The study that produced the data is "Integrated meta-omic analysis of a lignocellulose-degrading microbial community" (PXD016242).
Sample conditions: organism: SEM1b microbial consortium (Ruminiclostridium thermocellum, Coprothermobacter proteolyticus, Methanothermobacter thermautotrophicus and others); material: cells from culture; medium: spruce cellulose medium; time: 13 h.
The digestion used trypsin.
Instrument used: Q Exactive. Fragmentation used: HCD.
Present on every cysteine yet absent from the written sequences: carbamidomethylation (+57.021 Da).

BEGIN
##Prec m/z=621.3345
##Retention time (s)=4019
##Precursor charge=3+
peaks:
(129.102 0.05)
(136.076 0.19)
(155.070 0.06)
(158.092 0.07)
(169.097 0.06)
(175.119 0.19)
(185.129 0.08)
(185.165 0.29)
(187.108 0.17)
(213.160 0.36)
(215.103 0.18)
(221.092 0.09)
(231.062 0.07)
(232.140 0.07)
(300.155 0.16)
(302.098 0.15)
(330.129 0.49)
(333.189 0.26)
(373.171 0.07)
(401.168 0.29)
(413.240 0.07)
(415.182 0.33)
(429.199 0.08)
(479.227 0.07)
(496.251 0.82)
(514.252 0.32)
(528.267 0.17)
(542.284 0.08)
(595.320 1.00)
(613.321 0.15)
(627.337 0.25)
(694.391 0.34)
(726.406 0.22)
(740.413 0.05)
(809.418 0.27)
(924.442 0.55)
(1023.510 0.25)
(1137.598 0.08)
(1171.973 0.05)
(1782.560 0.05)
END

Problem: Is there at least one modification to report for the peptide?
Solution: The answer is no.

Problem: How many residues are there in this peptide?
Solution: 17 residues long.

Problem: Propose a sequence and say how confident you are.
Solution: {"VDDAIIVLVDDVVYTGR": "99%"}

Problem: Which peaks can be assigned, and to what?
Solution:
| m/z | ion |
|---|---|
| 175.119 | y_1 |
| 232.140 | y_2 |
| 333.189 | y_3 |
| 496.251 | y_4 |
| 595.320 | y_5 |
| 694.391 | y_6 |
| 809.418 | y_7 |
| 924.442 | y_8 |
| 1023.510 | y_9 |
| 215.103 | b_2 |
| 330.129 | b_3 |
| 401.168 | b_4 |
| 514.252 | b_5 |
| 627.337 | b_6 |
| 726.406 | b_7 |
| 158.092 | y_1-NH3 |
| 479.227 | y_4-NH3 |
| 187.108 | a_2 |
| 373.171 | a_4 |
| 185.129 | int. AI |
| 185.165 | int. IV-CO |
| 213.160 | int. IV |
| 231.062 | int. DD |
| 300.155 | int. DAI |
| 302.098 | int. DDA |
| 413.240 | int. DAII |
| 415.182 | int. DDAI |
| 429.199 | int. VDDV |
| 136.076 | imm(Y) |

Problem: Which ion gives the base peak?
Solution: m/z 595.320 = y_5; the last 5 residues (VYTGR), charge 1+.

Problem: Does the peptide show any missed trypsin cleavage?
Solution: Missed sites: 0.

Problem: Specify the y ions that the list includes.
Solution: y1, y2, y3, y4, y5, y6, y7, y8 and y9.